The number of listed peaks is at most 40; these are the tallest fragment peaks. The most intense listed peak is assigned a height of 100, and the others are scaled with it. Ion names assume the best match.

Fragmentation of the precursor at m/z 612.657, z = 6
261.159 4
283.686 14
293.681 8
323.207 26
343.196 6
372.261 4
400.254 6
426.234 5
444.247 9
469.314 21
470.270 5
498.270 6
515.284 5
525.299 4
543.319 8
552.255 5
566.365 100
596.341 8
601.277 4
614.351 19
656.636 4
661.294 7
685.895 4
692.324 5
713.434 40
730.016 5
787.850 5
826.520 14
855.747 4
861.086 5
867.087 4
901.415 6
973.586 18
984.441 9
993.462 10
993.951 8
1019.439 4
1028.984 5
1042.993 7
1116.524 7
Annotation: 372.26 -> y3, 469.31 -> y4, 566.37 -> y5, 283.69 -> y5 2+, 713.43 -> y6, 826.52 -> y7, 973.59 -> y8, 685.90 -> y13 2+, 343.20 -> b3, 444.25 -> b4, 543.32 -> b5, 614.35 -> b6, 692.32 -> b19 3+, 730.02 -> b20 3+, 867.09 -> b25 3+, 426.23 -> b4-H2O, 525.30 -> b5-H2O, 596.34 -> b6-H2O, 1028.98 -> b19-H2O 2+, 261.16 -> internal FI, 323.21 -> internal PPK, 400.25 -> internal KTVA, 661.29 -> internal PSTC[+57.0215]SK
Top hit: VDKTVAPSTC[+57.0215]SKPTC[+57.0215]PPPELLGGPSVFIFPPKPK with a sodium ion in place of a proton (+21.982 Da); the site is not settled
How sure: 40%
Measured neutral mass: 3669.898 Da

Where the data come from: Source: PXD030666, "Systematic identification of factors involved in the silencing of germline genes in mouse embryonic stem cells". Sample origin: Mus musculus. The protease used was trypsin. MS used: Q Exactive Plus.